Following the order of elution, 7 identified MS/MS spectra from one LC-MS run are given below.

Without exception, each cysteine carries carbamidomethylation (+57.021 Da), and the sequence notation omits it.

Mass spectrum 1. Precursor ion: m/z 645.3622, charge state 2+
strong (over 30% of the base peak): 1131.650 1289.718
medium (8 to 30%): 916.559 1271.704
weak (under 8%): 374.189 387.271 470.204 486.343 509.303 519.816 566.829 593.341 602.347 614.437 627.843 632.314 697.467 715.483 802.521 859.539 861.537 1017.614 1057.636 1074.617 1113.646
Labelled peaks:
y3: 387.271
b7-H2O: 470.204
y4: 486.343
y10²⁺: 509.303
y13-NH3²⁺: 593.341
y5: 614.437
y6-H2O: 697.467
y6: 715.483
y7: 802.521
y8: 859.539
y9: 916.559
y10: 1017.614
y11: 1074.617
y12-H2O: 1113.646
y12: 1131.650
precursor: 1289.718
Candidates:
#1 SAGGTGGSTKVVIR	firm
Theoretical neutral mass: 1288.7099 Da
Precursor error: -0.1 ppm
Cleavages seen: 10 of 13
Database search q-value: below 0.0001
Order not fixed by the main ion series: S1-A2, V12-R14

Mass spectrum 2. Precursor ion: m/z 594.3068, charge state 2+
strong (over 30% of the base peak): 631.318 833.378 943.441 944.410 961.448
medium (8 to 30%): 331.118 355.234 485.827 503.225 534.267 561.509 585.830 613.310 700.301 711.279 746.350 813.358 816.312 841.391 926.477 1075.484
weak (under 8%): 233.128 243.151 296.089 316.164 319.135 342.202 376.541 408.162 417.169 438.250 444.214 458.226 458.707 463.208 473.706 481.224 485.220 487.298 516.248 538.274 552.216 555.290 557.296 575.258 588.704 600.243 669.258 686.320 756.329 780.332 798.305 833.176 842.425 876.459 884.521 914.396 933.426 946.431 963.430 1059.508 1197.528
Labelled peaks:
y5²⁺: 316.164
b3: 355.234
y8²⁺: 481.224
y4: 534.267
b5: 557.296
y5-H2O: 613.310
y5: 631.318
y6: 746.350
y7: 833.378
y8-H2O: 943.441
y8-NH3: 944.410
y8: 961.448
Candidates:
#1 LIQSDPYHSK	firm
Theoretical neutral mass: 1186.5982 Da
Precursor error: +0.7 ppm
Cleavages seen: 5 of 9
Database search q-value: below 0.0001
Order not fixed by the main ion series: Y7-K10

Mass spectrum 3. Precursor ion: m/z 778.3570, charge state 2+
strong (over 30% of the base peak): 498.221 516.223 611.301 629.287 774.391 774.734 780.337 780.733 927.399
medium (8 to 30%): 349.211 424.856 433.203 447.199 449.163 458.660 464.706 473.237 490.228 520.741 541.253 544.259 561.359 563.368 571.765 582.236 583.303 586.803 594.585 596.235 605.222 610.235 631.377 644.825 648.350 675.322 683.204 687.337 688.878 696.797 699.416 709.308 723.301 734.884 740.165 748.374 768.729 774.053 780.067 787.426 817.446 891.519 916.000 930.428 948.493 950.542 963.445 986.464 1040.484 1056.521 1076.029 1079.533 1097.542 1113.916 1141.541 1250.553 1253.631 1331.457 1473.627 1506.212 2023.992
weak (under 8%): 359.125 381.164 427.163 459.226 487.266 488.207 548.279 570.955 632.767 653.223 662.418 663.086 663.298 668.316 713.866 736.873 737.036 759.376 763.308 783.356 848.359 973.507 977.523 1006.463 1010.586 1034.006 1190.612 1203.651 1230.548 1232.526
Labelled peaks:
y4-CH4SO: 487.266
b5-H2O: 498.221
b5: 516.223
y9²⁺: 520.741
b6-H2O: 611.301
y6: 723.301
y7-NH3: 763.308
y7: 780.337
y8: 927.399
b9-H2O: 930.428
y9: 1040.484
y10: 1141.541
y11-CH4SO: 1190.612
Candidates:
#1 GEDLTIFGDGM[+15.9949]QTR	good
Theoretical neutral mass: 1554.6984 Da
Precursor error: +0.7 ppm
Cleavages seen: 5 of 13
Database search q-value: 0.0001
Order not fixed by the main ion series: G1-L4, D9-R14

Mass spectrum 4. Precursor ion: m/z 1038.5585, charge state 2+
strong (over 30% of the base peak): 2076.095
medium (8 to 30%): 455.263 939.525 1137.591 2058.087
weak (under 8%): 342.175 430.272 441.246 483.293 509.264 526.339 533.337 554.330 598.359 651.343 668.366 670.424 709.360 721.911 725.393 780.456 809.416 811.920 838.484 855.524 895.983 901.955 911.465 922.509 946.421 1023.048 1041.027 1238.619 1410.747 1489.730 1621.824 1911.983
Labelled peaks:
b5: 342.175
b6: 455.263
y5: 533.337
b7: 554.330
b8-NH3: 651.343
b8: 668.366
b9: 725.393
b10: 838.484
b11-NH3: 922.509
b11: 939.525
y10: 1137.591
y11: 1238.619
y15: 1621.824
b20-H2O: 1911.983
precursor: 2076.095
Candidates:
#1 AAGAAIVNGLTPETNYTATLK	good
Theoretical neutral mass: 2075.0899 Da
Precursor error: +6.0 ppm
Cleavages seen: 8 of 20
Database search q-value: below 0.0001
Order not fixed by the main ion series: A1-A5, P12-Y16, T17-K21

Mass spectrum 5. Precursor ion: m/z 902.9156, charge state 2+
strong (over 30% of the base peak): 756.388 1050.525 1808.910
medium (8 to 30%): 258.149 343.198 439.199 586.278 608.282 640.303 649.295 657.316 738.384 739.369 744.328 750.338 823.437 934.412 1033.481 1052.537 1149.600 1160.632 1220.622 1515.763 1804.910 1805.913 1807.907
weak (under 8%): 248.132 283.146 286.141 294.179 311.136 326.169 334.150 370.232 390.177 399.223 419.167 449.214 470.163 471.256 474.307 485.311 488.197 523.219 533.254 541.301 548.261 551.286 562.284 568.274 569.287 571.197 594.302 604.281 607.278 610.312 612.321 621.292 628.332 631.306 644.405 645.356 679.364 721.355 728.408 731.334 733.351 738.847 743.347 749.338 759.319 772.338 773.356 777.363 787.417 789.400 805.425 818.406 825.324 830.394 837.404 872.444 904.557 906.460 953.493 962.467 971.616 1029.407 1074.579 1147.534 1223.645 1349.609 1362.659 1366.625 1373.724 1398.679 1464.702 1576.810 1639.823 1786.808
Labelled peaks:
y2-H2O: 258.149
a2: 283.146
b2: 311.136
b3: 439.199
y5: 533.254
y7-H2O: 731.334
y13-H2O²⁺: 738.847
y7: 749.338
b5: 772.338
y9: 934.412
y10: 1033.481
y12-NH3: 1349.609
y12: 1366.625
Candidates:
#1 FYQFWVNATDADAEK	good
Theoretical neutral mass: 1803.8104 Da
Precursor error: +3.5 ppm
Cleavages seen: 6 of 14
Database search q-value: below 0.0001
Order not fixed by the main ion series: F1-Y2, F4-W5, N7-A8, T9-D10, A11-K15
Probably co-isolated: TQLQDAVPMTLGQEFK, charge 2, m/z 903.46; its peaks: y2 294.179, b3 343.198, b4 471.256, y4 551.286, b6 657.316, b7 756.388, y9 1050.525, y10 1149.600, y14 1576.810

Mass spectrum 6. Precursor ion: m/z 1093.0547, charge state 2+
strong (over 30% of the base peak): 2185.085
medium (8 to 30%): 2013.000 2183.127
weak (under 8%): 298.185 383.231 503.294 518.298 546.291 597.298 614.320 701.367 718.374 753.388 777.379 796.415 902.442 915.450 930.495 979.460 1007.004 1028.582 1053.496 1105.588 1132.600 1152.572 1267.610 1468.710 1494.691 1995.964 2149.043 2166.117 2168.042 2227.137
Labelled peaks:
b4: 383.231
y4: 503.294
internal PLSTF: 546.291
b7: 718.374
y6: 753.388
y18²⁺: 1007.004
y9: 1053.496
b11: 1132.600
y10: 1152.572
y11: 1267.610
y18-NH3: 1995.964
y18: 2013.000
precursor: 2185.085
Candidates:
#1 TAPLSTFSIDVDNASYTNIR	good
Theoretical neutral mass: 2184.0699 Da
Precursor error: +11.4 ppm
Cleavages seen: 8 of 19
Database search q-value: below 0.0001
Order not fixed by the main ion series: T1-A2, P3-L4, S5-F7, S8-I9, D12-A14, S15-Y16, T17-R20

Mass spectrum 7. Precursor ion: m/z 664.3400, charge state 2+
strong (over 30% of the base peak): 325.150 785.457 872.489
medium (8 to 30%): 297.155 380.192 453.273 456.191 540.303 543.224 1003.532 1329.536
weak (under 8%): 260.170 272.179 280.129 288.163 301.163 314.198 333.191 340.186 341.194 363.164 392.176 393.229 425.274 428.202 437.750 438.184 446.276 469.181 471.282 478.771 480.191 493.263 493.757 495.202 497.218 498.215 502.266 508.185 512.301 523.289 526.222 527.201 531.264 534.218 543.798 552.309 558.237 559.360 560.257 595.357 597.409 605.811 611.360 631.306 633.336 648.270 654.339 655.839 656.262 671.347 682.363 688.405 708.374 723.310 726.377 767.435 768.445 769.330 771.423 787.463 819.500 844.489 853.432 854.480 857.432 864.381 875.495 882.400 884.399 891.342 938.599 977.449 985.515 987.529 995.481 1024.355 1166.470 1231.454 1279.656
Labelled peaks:
y2: 333.191
y3: 446.276
y4: 559.360
b7: 882.400
b8: 995.481
Candidates:
#1 EEEIMHILWK	good
Theoretical neutral mass: 1326.6642 Da
Precursor error: +0.9 ppm
Cleavages seen: 3 of 9
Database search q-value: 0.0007
Order not fixed by the main ion series: E1-H6, W9-K10

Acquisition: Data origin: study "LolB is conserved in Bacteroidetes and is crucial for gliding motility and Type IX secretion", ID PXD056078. Sample origin: Flavobacterium johnsoniae. Proteolysis was carried out with trypsin. These spectra were measured on timsTOF Pro.